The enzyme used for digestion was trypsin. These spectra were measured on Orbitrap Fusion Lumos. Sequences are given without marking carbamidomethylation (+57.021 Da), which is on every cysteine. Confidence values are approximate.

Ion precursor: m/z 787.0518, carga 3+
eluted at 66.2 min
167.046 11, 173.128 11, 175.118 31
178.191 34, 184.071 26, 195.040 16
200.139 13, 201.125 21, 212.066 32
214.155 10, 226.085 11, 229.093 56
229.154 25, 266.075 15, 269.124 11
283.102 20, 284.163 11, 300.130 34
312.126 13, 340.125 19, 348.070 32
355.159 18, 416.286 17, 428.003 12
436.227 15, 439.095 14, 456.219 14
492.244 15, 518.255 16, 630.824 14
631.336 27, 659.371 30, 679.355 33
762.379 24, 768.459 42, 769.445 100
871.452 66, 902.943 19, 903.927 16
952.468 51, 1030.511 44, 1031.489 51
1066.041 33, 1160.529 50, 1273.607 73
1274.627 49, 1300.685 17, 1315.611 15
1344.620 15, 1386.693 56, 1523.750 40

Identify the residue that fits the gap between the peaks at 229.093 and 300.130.
A residue mass of 71.037, that of alanine (A), matches the observed gap of 71.037.

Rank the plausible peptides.
  NNAGVVSGHHLLECPDELIER (99%)

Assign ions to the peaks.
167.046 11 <n/a>, 173.128 11 <n/a>, 175.118 31 <y1>
178.191 34 <n/a>, 184.071 26 <n/a>, 195.040 16 <n/a>
200.139 13 <n/a>, 201.125 21 <n/a>, 212.066 32 <b2-NH3>
214.155 10 <n/a>, 226.085 11 <n/a>, 229.093 56 <b2>
229.154 25 <n/a>, 266.075 15 <n/a>, 269.124 11 <n/a>
283.102 20 <b3-NH3>, 284.163 11 <n/a>, 300.130 34 <b3>
312.126 13 <n/a>, 340.125 19 <b4-NH3>, 348.070 32 <n/a>
355.159 18 <n/a>, 416.286 17 <n/a>, 428.003 12 <n/a>
436.227 15 <y7^2+>, 439.095 14 <n/a>, 456.219 14 <b5>
492.244 15 <n/a>, 518.255 16 <n/a>, 630.824 14 <n/a>
631.336 27 <n/a>, 659.371 30 <y5>, 679.355 33 <n/a>
762.379 24 <y12^2+>, 768.459 42 <n/a>, 769.445 100 <n/a>
871.452 66 <y7>, 902.943 19 <y15^2+>, 903.927 16 <n/a>
952.468 51 <y16^2+>, 1030.511 44 <y18^2+>, 1031.489 51 <y8>
1066.041 33 <y19^2+>, 1160.529 50 <y9>, 1273.607 73 <y10>
1274.627 49 <n/a>, 1300.685 17 <n/a>, 1315.611 15 <n/a>
1344.620 15 <n/a>, 1386.693 56 <y11>, 1523.750 40 <y12>

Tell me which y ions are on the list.
y1, y5, y7, y8, y9, y10, y11, y12, y15, y16, y18 and y19.

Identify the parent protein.
Retinol dehydrogenase 10 (RDH10, Q8IZV5), residues 144 to 164.